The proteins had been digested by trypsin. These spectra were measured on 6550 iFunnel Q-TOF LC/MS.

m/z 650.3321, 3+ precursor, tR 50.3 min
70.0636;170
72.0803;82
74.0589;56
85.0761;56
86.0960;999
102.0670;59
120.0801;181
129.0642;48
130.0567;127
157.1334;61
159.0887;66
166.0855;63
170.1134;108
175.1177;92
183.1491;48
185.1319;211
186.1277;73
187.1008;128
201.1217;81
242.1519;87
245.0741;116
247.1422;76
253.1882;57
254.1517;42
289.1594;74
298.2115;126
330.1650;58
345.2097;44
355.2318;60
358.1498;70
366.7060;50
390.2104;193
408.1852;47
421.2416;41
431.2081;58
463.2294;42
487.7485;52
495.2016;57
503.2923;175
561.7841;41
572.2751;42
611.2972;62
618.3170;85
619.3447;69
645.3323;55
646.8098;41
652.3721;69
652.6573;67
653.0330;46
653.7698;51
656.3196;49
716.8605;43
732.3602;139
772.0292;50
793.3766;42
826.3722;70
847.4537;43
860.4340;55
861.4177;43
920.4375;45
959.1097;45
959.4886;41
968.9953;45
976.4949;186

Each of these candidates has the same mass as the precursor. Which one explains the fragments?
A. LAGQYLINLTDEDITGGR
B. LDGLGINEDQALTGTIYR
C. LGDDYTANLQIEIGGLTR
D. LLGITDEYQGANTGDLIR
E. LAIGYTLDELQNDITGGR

The answer is E, LAIGYTLDELQNDITGGR. Matched b and y ion counts: 7 for A, 1 for B, 2 for C, 1 for D and 13 for E.

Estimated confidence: very high
Assignments: 74.06 (immonium T) | 86.10 (immonium L/I) | 157.13 (a2) | 175.12 (y1) | 185.13 (b2) | 245.07 (internal DE) | 289.16 (y3) | 298.21 (b3) | 330.17 (internal TLD) | 355.23 (b4) | 390.21 (y4) | 503.29 (y5) | 618.32 (y6) | 619.34 (b6) | 732.36 (y7) | 847.45 (b8) | 860.43 (y8) | 976.49 (b9)